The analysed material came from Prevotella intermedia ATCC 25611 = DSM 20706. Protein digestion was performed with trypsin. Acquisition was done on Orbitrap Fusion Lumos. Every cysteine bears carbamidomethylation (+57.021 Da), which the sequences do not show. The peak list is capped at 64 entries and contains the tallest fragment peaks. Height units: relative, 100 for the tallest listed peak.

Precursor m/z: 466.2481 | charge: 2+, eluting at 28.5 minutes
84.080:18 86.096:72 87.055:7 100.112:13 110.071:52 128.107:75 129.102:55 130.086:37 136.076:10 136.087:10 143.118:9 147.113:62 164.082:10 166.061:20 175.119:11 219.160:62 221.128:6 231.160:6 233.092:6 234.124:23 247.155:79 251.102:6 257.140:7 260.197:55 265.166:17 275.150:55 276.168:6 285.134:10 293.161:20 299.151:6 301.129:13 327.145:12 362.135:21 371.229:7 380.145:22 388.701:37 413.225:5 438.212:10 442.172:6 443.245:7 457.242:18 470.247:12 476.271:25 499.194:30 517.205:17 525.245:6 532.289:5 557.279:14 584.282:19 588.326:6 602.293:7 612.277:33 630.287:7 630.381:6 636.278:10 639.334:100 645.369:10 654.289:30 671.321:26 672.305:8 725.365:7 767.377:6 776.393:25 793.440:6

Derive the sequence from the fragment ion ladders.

The precursor appears at m/z 466.2481 with charge 2+; its neutral mass is 930.482 Da.

With water plus a proton (19.018) as the starting point, the y ladder from the C-terminus reads:
y1 147.113: +128.095 = K
y2 260.197: +113.084 = L/I
y4 476.271: +216.074 = perhaps D + T, or E + S (order unknown)
y5 639.334: +163.063 = Y
y6 776.393: +137.059 = H
Taking the last y ion from MH+ leaves 155.10 = L/I with the terminal +42.01

From a start of one proton (1.007), the b ions read from the N-terminal end:
b ion 293.161: +292.154 = an unread stretch
b ion 672.305: +379.144 = an unread stretch
The whole peptide (MH+ - H2O) lies 241.17 above the last b ion, matching perhaps K + L/I (order unknown)

Sequence with mass gaps: (ac)-LHY[216.074 Da]LK. L is written for L/I.

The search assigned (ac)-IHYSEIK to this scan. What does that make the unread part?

216.074 Da is SE, whose residues add up to 216.075.
The whole peptide comes to 930.481 Da, against 930.482 measured.

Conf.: 90%
Assignments: {"y1": 147.113, "y2": 260.197, "y4": 476.271, "y5": 639.334, "y6": 776.393, "y6^2": 388.701, "b2": 293.161, "b5": 672.305, "y1-H2O": 129.102, "y1-NH3": 130.086, "y3-H2O": 371.229, "b2-H2O": 275.150, "b3-H2O": 438.212, "b4-H2O": 525.245, "b5-H2O": 654.289, "b6-H2O": 767.377, "a1": 128.107, "a2": 265.166, "p-H2O^2": 457.242, "internal YS-H2O": 233.092, "internal YS": 251.102, "internal HY": 301.129, "internal YSE-H2O": 362.135, "internal YSE": 380.145, "internal HYSE": 517.205, "K-NH3 immonium": 84.080, "L/I immonium": 86.096, "H immonium": 110.071, "Y immonium": 136.076}